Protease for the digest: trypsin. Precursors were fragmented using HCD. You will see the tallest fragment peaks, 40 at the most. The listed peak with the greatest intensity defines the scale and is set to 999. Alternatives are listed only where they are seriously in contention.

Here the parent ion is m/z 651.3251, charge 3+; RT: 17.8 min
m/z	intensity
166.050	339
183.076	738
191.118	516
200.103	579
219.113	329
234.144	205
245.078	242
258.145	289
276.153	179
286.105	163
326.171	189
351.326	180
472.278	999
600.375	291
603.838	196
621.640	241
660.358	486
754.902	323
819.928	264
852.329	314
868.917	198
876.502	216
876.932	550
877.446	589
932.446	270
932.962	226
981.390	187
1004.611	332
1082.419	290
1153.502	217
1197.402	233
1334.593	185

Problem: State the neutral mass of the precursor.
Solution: Take the m/z, subtract 1.00728, multiply what remains by 3, and you get 1950.953 Da.

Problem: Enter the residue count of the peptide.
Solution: 17 amino acid residues.

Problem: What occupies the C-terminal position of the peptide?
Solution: K = lysine.

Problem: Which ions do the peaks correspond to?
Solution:
* 472.28 = y4
* 183.08 = b2-NH3
* 200.10 = b2
* 876.93 = y15++
* 1004.61 = y8
* 754.90 = y13++
* 600.38 = y5
* 258.15 = y2-H2O
* 932.45 = y16-NH3++
* 245.08 = int. DE
* 876.50 = y7
* 603.84 = y10++
* 326.17 = int. PVE
* 1334.59 = b12-H2O
* 276.15 = y2

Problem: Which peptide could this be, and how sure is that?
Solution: AQDESNTSDKYIKPVEK
How sure: confident, 99%
Lower-ranked matches: none found

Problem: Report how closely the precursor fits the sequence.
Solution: The m/z should be 651.3251 in theory, so the error is 0.0 ppm.

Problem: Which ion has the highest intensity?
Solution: The peak at m/z 472.278 is assigned to y4, which represents the last 4 residues (PVEK), charge 1+.